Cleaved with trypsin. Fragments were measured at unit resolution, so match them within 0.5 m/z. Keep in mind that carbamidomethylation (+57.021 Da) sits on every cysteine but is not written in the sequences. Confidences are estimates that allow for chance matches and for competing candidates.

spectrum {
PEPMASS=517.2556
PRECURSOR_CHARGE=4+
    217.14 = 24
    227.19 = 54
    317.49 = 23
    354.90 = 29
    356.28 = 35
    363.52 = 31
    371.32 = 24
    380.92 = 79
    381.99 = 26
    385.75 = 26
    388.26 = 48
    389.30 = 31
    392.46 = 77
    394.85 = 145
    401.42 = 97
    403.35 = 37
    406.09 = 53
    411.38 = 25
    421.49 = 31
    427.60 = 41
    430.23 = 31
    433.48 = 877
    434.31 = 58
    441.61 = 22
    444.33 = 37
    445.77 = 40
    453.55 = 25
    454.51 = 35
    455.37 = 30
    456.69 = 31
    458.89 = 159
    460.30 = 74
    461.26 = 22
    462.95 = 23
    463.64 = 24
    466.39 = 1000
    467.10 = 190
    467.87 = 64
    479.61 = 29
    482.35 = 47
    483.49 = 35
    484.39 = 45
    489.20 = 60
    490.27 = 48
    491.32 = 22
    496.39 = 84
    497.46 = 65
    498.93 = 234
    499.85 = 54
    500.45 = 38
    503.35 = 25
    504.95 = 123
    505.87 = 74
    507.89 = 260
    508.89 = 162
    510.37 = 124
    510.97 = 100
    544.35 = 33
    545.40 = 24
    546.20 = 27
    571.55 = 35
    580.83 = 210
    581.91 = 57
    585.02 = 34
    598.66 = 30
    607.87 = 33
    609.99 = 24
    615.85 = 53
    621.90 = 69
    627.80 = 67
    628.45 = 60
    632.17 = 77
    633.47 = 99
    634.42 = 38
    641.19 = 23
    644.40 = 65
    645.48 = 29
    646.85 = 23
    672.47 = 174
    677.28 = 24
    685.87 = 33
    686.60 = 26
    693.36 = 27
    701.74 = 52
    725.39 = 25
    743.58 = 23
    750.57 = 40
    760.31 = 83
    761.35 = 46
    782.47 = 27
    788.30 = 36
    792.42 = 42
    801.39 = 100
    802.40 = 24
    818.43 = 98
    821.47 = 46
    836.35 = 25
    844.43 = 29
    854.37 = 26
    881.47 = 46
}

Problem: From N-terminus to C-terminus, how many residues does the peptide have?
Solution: 18 residues in total.

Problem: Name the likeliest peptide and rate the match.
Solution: GKEDHEDLDPEEKNIAVK 0.99

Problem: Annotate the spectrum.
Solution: 544.35: y5 | 672.47: y6 | 801.39: y7 | 401.42: y7++ | 633.47: b11++ | 802.40: y7 13C

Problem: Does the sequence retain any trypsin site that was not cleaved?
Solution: Number missed: 2, directly after K2 and K13.